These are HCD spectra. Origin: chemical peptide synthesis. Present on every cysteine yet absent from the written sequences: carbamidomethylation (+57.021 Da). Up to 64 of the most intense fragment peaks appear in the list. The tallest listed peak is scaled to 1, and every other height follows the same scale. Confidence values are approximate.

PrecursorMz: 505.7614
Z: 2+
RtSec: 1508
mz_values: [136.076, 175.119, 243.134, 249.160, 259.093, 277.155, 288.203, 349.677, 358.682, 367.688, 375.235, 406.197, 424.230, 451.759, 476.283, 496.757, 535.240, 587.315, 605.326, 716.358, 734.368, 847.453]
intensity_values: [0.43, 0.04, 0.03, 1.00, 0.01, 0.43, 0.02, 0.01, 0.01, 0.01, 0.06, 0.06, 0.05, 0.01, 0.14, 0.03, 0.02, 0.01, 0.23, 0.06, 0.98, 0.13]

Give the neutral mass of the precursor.
Taking the proton mass 1.00728 off the m/z and then multiplying by 2 gives 1009.508 Da.

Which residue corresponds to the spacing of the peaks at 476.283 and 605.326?
Measured gap 129.043 versus residue mass 129.043: a match to glutamate (E).

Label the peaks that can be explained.
y1 = 175.119 | y2 = 288.203 | y3 = 375.235 | y4 = 476.283 | y5 = 605.326 | y6 = 734.368 | y6^2+ = 367.688 | y7 = 847.453 | y7^2+ = 424.230 | b2 = 277.155 | b3 = 406.197 | b4 = 535.240 | y5-18 = 587.315 | y6-18 = 716.358 | y6-18^2+ = 358.682 | a2 = 249.160 | prec-18^2+ = 496.757 | LE internal = 243.134 | EE internal = 259.093 | imm Y = 136.076

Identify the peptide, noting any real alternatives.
{"YLEETSIR": "confident, 99%"}

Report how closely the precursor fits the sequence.
The deviation from the calculated m/z of 505.7613 is +0.2 ppm.

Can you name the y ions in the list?
y1, y2, y3, y4, y5, y6 and y7.